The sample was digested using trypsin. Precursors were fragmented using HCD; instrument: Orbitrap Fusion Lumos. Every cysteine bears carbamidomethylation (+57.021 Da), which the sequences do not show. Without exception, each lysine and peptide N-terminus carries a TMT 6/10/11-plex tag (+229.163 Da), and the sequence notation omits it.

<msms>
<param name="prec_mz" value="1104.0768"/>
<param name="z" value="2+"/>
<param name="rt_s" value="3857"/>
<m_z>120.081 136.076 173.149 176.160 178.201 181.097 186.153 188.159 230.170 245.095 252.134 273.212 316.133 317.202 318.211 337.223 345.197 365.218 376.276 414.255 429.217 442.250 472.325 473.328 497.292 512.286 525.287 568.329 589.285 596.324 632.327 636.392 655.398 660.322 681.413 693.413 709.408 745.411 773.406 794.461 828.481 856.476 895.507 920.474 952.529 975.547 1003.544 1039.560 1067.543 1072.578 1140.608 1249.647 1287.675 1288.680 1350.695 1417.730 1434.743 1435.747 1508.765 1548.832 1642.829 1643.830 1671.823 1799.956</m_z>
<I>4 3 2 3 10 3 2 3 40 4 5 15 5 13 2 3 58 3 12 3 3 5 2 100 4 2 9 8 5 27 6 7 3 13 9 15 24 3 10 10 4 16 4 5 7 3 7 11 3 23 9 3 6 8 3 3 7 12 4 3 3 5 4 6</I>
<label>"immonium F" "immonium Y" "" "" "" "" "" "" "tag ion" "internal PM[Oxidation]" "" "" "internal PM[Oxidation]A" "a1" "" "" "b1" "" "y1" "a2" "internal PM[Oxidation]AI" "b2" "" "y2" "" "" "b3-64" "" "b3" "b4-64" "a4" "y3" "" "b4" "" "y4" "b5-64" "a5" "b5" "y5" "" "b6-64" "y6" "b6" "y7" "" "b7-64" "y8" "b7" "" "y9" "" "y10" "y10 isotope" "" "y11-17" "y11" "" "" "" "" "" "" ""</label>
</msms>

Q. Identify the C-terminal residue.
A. It is lysine (K).

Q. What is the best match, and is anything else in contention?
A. DPM[Oxidation]AIFFTSGTTGYPK - near certain, 99%